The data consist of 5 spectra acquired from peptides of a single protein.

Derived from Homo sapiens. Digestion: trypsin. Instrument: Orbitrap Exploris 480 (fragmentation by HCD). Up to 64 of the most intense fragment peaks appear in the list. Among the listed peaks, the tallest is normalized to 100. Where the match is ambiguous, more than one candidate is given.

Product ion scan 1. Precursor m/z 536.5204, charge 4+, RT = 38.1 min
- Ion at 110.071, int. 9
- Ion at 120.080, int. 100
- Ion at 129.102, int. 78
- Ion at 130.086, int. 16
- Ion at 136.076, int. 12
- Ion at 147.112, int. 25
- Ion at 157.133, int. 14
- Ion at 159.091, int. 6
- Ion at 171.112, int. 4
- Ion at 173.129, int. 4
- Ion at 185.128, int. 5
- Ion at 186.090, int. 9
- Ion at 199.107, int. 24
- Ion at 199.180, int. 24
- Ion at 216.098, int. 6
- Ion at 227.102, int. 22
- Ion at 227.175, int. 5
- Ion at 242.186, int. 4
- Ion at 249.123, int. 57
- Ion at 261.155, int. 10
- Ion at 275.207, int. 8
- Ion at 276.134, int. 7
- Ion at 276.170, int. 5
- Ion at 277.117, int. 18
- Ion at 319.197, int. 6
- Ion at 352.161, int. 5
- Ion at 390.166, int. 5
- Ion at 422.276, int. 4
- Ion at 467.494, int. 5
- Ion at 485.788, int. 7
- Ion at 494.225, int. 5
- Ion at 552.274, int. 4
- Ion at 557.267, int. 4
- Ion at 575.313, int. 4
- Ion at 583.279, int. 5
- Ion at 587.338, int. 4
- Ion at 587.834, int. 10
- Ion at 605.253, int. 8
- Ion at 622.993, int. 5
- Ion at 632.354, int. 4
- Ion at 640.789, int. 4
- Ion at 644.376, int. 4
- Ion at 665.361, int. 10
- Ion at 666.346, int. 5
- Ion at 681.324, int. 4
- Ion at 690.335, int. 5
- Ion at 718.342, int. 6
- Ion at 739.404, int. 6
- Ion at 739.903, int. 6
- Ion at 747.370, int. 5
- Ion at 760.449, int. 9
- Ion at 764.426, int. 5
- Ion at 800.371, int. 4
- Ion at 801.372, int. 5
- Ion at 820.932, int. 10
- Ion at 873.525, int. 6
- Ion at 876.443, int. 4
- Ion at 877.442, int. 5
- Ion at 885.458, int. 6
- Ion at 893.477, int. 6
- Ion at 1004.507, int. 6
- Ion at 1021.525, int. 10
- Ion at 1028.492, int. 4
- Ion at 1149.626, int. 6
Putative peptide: FEPEYSQIKQEVENFKK (very strong, 99%)
Fragment annotation: 120.080 imm. F | 129.102 y(1)-H2O | 130.086 y(1)-NH3 | 136.076 imm. Y | 147.112 y(1) | 199.107 internal-EP-CO | 216.098 internal-SQ | 227.102 internal-EP | 242.186 internal-IK | 249.123 a(2) | 275.207 y(2) | 276.170 internal-FK | 277.117 b(2) | 390.166 internal-PEY | 422.276 y(3) | 467.494 y(15)^4+ | 575.313 y(9)^2+ | 605.253 internal-PEYSQ | 622.993 y(15)^3+ | 665.361 y(5) | 681.324 b(11)-H2O^2+ | 690.335 b(11)^2+ | 718.342 internal-PEYSQI | 739.404 y(12)^2+ | 739.903 y(12)^2+ 13C | 764.426 y(6) | 820.932 y(13)^2+ | 876.443 y(7)-NH3 | 885.458 y(14)^2+ | 893.477 y(7) | 1004.507 y(8)-NH3 | 1021.525 y(8) | 1149.626 y(9)

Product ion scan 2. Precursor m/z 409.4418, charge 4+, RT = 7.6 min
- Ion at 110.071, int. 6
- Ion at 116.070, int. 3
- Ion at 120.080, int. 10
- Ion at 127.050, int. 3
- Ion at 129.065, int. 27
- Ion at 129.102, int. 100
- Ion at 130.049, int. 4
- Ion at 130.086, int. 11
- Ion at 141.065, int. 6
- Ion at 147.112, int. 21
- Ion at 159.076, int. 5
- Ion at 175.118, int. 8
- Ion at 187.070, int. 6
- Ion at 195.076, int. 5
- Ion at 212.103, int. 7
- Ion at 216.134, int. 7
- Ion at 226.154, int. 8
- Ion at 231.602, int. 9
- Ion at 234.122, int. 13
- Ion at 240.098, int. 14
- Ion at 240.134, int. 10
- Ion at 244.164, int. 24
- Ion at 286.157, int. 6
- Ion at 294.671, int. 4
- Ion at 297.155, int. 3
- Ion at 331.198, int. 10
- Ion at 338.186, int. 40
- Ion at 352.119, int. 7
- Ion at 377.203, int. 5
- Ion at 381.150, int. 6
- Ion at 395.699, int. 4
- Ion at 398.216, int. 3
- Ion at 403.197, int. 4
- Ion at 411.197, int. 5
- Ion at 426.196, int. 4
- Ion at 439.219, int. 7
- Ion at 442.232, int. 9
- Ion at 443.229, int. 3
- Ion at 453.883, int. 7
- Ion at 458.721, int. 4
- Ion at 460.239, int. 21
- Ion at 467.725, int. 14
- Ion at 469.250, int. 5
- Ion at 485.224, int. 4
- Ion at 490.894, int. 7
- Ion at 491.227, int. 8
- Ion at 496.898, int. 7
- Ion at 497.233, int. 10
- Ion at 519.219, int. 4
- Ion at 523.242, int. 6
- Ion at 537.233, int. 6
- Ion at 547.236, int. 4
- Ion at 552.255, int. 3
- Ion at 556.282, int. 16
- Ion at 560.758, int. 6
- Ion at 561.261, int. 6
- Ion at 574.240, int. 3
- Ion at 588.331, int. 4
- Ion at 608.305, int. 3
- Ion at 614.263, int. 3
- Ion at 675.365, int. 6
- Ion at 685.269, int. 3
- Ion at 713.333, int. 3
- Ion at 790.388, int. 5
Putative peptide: EQEKGEGSDSKESPK (very strong, 99%)
Fragment annotation: 129.102 y(1)-H2O | 130.086 y(1)-NH3 | 147.112 y(1) | 226.154 y(2)-H2O | 240.098 b(2)-H2O | 244.164 y(2) | 286.157 y(5)-NH3^2+ | 294.671 y(5)^2+ | 331.198 y(3) | 338.186 y(6)^2+ | 395.699 y(7)^2+ | 439.219 y(8)^2+ | 442.232 y(4)-H2O | 458.721 y(9)-H2O^2+ | 460.239 y(4) | 467.725 y(9)^2+ | 497.233 b(4)-H2O | 523.242 y(10)-H2O^2+ | 560.758 y(11)^2+ | 561.261 y(11)^2+ 13C | 588.331 y(5) | 675.365 y(6) | 790.388 y(7)

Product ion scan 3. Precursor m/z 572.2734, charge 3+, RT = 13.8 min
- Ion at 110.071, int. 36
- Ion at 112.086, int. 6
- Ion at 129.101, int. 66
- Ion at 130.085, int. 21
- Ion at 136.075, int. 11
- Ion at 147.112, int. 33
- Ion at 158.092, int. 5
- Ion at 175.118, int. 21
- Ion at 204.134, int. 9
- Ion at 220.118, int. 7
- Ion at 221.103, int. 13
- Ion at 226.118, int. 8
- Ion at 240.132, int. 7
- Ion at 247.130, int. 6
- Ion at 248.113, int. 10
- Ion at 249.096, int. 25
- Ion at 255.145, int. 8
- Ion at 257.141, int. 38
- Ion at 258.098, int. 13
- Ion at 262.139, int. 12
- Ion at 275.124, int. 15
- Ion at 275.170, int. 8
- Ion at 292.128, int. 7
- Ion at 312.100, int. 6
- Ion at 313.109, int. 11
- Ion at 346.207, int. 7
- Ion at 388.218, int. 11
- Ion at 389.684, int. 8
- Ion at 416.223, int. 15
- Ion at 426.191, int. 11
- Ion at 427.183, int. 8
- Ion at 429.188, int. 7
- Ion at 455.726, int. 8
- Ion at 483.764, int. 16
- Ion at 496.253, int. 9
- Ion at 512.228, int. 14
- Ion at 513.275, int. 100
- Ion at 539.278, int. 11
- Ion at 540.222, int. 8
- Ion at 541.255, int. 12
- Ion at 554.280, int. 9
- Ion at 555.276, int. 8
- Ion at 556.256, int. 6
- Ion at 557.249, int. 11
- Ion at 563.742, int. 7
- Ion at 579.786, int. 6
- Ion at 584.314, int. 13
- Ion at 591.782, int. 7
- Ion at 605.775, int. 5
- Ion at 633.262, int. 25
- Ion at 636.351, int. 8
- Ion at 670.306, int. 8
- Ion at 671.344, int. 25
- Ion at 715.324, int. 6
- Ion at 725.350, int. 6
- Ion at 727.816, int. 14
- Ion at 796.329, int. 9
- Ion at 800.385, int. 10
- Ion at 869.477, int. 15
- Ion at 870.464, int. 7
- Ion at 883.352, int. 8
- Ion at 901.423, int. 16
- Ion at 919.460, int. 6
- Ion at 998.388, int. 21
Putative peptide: QHYQKETESAPGSPR (very strong, 99%)
Fragment annotation: 110.071 imm. H | 112.086 imm. R-NH3 | 136.075 imm. Y | 158.092 y(1)-NH3 | 175.118 y(1) | 226.118 internal-APG | 248.113 b(2)-H2O | 249.096 b(2)-NH3 | 255.145 y(2)-NH3 | 257.141 y(5)^2+ | 292.128 internal-YQ | 416.223 y(4) | 429.188 b(3) | 496.253 y(5)-NH3 | 513.275 y(5) | 540.222 b(4)-NH3 | 557.249 b(4) | 579.786 y(11)^2+ | 584.314 y(6) | 670.306 b(12)-NH3^2+ | 671.344 y(7) | 725.350 y(13)^2+ | 800.385 y(8) | 901.423 y(9)

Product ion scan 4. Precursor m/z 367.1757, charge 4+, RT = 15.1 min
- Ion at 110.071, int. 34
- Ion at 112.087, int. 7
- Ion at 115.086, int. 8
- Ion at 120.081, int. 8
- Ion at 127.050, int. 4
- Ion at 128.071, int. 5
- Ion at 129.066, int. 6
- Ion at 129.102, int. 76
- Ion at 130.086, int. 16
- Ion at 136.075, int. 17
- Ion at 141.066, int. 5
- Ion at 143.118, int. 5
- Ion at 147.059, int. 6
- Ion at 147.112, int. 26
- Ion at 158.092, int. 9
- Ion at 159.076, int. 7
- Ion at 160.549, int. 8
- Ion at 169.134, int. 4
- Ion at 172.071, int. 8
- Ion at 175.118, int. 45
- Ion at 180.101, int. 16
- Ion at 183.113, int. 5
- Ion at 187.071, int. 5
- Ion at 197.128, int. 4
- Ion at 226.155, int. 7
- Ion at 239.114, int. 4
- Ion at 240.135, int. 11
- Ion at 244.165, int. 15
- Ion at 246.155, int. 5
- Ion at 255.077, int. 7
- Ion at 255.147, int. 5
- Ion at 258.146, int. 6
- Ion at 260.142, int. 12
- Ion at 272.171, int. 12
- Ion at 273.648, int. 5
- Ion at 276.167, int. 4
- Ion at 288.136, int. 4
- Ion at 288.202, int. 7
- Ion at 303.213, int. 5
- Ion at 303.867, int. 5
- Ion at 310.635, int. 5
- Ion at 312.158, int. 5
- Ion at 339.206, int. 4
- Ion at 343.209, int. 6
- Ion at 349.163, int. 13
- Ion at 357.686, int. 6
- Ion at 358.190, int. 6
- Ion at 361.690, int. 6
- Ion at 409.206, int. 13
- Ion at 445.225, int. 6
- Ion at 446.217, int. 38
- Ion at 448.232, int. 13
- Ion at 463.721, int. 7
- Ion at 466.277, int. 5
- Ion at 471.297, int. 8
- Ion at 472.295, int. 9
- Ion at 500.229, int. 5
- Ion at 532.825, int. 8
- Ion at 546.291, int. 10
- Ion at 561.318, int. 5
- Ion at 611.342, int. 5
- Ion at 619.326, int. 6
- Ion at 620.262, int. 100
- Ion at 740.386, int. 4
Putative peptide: VDPPMGEEGNHKR (very strong, 99%)
Fragment annotation: 110.071 imm. H | 112.087 imm. R-NH3 | 158.092 y(1)-NH3 | 175.118 y(1) | 303.213 y(2) | 312.158 b(3) | 361.690 y(6)-H2O^2+ | 409.206 b(4) | 463.721 y(8)^2+ | 611.342 y(5) | 740.386 y(6)

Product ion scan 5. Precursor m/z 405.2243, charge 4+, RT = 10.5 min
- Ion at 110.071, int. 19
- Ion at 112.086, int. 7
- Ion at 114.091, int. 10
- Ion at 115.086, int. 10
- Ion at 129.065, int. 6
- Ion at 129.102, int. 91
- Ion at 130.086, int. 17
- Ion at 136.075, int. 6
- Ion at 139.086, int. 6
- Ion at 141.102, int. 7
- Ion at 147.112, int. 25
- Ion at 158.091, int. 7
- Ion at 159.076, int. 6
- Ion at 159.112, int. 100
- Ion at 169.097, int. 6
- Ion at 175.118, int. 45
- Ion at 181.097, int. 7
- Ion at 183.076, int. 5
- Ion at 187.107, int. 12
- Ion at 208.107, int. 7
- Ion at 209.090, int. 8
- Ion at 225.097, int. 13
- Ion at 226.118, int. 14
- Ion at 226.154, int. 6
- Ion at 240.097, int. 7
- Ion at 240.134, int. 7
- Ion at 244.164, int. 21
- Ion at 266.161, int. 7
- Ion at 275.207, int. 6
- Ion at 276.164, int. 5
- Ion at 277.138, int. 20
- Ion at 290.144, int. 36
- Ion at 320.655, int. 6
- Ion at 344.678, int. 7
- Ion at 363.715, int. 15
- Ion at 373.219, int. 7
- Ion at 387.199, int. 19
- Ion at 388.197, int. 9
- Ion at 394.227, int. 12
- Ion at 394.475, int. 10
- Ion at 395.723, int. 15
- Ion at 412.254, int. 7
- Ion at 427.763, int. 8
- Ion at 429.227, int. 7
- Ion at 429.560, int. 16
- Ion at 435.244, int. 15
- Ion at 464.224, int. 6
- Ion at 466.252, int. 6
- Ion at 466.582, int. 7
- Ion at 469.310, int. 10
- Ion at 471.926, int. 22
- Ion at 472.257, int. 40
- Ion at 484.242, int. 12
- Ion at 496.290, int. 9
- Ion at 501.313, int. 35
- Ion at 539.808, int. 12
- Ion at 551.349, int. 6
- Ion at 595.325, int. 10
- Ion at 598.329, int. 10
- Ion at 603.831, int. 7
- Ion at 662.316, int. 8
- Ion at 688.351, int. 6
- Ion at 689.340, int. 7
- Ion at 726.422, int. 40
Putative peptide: SVQPQSHKPQPTRK (very strong, 99%)
Fragment annotation: 110.071 imm. H | 112.086 imm. R-NH3 | 129.102 y(1)-H2O | 130.086 y(1)-NH3 | 147.112 y(1) | 159.112 a(2) | 169.097 b(2)-H2O | 187.107 b(2) | 363.715 y(6)^2+ | 427.763 y(7)^2+ | 435.244 y(11)^3+ | 496.290 y(8)^2+ | 501.313 y(4) | 539.808 y(9)^2+ | 595.325 y(10)-NH3^2+ | 603.831 y(10)^2+ | 726.422 y(6)

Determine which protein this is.
La-related protein 1 (LARP1, Q6PKG0).

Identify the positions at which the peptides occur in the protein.
SVQPQSHKPQPTRK (186-199), EQEKGEGSDSKESPK (208-222), QHYQKETESAPGSPR (509-523), FEPEYSQIKQEVENFKK (695-711), VDPPMGEEGNHKR (1026-1038).

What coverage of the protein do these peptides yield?
74 of the 1096 residues, or 7%.